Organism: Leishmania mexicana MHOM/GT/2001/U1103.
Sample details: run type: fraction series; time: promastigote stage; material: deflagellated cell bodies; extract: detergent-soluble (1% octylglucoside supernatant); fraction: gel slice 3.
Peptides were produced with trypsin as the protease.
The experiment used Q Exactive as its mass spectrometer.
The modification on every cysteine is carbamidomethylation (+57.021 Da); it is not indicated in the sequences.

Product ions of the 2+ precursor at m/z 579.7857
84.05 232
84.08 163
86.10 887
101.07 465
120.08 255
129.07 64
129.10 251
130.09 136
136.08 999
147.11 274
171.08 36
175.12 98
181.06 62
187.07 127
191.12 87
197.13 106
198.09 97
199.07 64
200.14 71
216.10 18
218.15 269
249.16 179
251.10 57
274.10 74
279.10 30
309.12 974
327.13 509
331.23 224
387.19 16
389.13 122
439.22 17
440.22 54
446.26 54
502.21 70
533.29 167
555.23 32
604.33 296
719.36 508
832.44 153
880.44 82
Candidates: {"(-17.03)-QSQLDASDLAK": "99%"}
Error: +0.4 ppm
Backbone bonds with an ion: 9 of 10
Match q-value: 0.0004
Measured neutral mass: 1157.557 Da
Peak annotations: 309.12 is b3-H2O, 86.10 is Imm-L/I, 327.13 is b3, 719.36 is y7, 101.07 is Imm-Q, 604.33 is y6, 147.11 is y1, 218.15 is y2, 129.10 is y1-H2O, 84.05 is a1, 331.23 is y3, 533.29 is y5, 84.08 is Imm-K-NH3, 832.44 is y8, 130.09 is y1-NH3, 187.07 is int DA, 389.13 is int DASD, 198.09 is int SQ-H2O, 274.10 is int DAS, 200.14 is y2-H2O, 199.07 is b2, 181.06 is b2-H2O, 440.22 is b4, 446.26 is y4, 171.08 is a2, 216.10 is int SQ, 387.19 is int LDAS